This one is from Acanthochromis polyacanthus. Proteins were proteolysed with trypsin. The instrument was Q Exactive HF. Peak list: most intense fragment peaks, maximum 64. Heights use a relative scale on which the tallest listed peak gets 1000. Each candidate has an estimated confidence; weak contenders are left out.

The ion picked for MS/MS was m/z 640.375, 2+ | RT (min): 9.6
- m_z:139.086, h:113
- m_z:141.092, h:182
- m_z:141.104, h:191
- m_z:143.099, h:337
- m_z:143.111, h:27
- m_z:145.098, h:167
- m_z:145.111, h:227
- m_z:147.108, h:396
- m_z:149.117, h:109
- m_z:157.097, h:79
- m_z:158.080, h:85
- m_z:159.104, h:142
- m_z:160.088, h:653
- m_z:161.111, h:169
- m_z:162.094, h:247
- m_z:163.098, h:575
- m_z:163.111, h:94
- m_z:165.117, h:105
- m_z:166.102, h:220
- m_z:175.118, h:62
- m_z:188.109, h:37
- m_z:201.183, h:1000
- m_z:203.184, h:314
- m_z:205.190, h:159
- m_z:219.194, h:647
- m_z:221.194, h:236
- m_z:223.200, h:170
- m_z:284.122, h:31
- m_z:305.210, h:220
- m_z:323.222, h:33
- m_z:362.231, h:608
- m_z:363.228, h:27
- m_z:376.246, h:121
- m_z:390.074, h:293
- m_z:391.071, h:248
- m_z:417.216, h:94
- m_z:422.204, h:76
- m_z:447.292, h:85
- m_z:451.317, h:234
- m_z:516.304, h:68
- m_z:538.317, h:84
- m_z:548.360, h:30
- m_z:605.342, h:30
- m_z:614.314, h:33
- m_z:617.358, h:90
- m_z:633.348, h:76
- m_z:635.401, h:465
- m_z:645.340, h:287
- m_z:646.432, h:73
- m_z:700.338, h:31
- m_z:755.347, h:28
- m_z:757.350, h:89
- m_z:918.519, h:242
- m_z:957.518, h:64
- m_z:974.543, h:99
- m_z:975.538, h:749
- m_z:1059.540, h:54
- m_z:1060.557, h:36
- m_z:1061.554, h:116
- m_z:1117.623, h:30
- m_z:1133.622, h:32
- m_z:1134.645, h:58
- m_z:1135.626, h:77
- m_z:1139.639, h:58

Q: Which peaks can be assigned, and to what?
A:
451.317  y1
635.401  y3
918.519  y6
362.231  b1
516.304  b3
645.340  b4
305.210  cleaved tag

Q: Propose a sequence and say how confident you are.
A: [iTRAQ8plex]-GPGEPSK[iTRAQ8plex]
How sure: fairly high, 90%

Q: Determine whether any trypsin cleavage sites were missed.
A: Zero missed sites.